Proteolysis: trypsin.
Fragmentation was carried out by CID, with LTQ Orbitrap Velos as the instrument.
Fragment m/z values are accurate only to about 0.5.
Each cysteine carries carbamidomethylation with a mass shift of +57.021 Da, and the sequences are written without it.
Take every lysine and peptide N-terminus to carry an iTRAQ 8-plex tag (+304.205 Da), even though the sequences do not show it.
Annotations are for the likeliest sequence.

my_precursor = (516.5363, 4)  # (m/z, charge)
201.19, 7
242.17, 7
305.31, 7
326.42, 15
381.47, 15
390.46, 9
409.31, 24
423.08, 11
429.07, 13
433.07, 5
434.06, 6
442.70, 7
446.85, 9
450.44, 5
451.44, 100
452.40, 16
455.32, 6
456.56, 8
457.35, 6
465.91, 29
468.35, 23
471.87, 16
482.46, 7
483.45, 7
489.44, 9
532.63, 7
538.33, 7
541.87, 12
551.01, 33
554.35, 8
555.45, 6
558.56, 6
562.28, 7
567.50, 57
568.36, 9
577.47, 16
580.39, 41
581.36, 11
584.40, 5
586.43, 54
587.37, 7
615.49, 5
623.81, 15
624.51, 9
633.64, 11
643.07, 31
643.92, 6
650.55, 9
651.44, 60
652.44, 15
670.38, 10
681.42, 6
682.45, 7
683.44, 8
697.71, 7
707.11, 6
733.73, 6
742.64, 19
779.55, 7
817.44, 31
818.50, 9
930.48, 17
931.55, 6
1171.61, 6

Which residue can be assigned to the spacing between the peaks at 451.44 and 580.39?
The peaks are 128.95 apart, matching glutamate (E) with residue mass 129.04.

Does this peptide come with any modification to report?
Yes, it bears oxidation on M4.

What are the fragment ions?
y1: 451.44
y2: 580.39
y3: 651.44
y3^2: 326.42
y4: 779.55
y4^2: 390.46
y5^2: 446.85
y6^2: 482.46
y8^2: 567.50
y9^2: 623.81
b1: 468.35
b3: 670.38
b4: 817.44
b4^2: 409.31
b5: 930.48
b5^2: 465.91
b7^2: 551.01
b8: 1171.61
b8^2: 586.43
b9^2: 643.07
b10^2: 707.11
b11^2: 742.64
y8-18^2: 558.56
b7-18^2: 541.87
b8-18^2: 577.47
y1 13C: 452.40
y2 13C: 581.36
y3 13C: 652.44
b4 13C: 818.50
b5 13C: 931.55

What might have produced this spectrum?
YSDM(+15.99)IVAAIQAEK
Reliability: secure, 99%

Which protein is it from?
Histone H1.0 (H1-0, P43278, Rattus norvegicus), residues 28 to 40.

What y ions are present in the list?
y1, y2, y3, y4, y5, y6, y8 and y9.

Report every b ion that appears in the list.
b1, b3, b4, b5, b7, b8, b9, b10 and b11.

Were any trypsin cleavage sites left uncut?
Zero missed sites.